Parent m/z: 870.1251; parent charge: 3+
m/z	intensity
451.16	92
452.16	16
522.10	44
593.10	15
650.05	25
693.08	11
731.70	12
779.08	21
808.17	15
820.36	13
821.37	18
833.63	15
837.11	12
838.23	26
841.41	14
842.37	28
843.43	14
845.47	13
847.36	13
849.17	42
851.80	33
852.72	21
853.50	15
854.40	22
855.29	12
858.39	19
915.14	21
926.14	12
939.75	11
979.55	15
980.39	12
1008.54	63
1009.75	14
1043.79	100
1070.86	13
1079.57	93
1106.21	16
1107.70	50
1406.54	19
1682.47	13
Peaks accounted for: y1+ (451.16) | y2+ (522.10) | y3+ (593.10) | y4+ (650.05) | y5+ (779.08) | y6+ (926.14) | b11+ (1406.54) | b13+ (1682.47) | b13++ (842.37) | b14++ (915.14) | b16++ (1008.54) | b17++ (1043.79) | b18++ (1079.57) | y1+ iso1 (452.16)
Proposed sequence: [+304.2071]-IVTASGEDVTELYM[+15.9949]EGAAK[+304.2071]
Chance of being right: 0.90
Modifications: a TMTpro tag on the N-terminus, oxidation on M14 and a TMTpro tag on K19 | Calculated monoisotopic mass: 2607.3599 Da | Precursor error: -2.5 ppm | Measured neutral mass: 2607.353 Da

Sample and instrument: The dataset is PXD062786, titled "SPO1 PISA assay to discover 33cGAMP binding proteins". The biological material was derived from Bacillus phage SPO1. Experimental condition: material: phage-infected cell lysate; extract: soluble protein after heat treatment (PISA); multiplexed conditions: buffer control, 3′3′-cGAMP 200 µM, 3′3′-cGG 200 µM; heat gradient 48–58 °C. The peptides result from digestion with trypsin. Acquisition details: instrument Orbitrap Eclipse, fragmentation CID. Fragment masses are of low resolution, good to about 0.5 m/z.